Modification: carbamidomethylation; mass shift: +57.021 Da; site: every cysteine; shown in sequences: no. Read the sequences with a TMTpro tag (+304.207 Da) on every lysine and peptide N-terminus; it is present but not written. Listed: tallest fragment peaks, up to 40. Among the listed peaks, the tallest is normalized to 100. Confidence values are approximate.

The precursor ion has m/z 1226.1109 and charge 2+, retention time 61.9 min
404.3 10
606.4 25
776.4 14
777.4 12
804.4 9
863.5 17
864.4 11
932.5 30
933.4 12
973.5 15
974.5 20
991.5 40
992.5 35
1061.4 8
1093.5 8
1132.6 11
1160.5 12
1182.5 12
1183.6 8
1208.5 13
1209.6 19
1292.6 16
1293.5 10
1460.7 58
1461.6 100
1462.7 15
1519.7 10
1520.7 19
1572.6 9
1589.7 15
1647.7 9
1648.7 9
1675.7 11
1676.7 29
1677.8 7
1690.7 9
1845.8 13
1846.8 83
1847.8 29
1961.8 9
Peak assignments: 804.4 y8 | 932.5 y10 | 1061.4 y11 | 1132.6 y12 | 1292.6 y13 | 1460.7 y15 | 1675.7 y17 | 1845.8 y19 | 404.3 b1 | 606.4 b3 | 776.4 b5 | 863.5 b6 | 991.5 b7 | 1519.7 b12 | 1647.7 b14 | 973.5 b7-H2O | 974.5 b7-NH3 | 864.4 b6 13C | 933.4 y10 13C | 1293.5 y13 13C | 1648.7 b14 13C
Best hit: VSDGLSQPACAEGASTALDAAR (prob. 90%)
Elemental formula: C94[13C]7H168N28[15N]2O38S
Error: +1.6 ppm
Intensity explained: 45%
Cleavages seen: 10 of 21
Protein's organism: Streptomyces formicae
Measured neutral mass: 2450.207 Da
Order not fixed by the main ion series: S2-D3, G4-L5, P8-A9, G13-A14, S15-R22

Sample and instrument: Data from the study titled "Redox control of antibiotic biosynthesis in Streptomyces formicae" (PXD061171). Organism: Streptomyces formicae. Sample details: material: whole-cell biomass; medium: SFM agar; time: 5 days growth. Digestion: trypsin. The instrument in this experiment was Orbitrap Eclipse; ions were fragmented by CID. Fragment masses are of low resolution, good to about 0.5 m/z.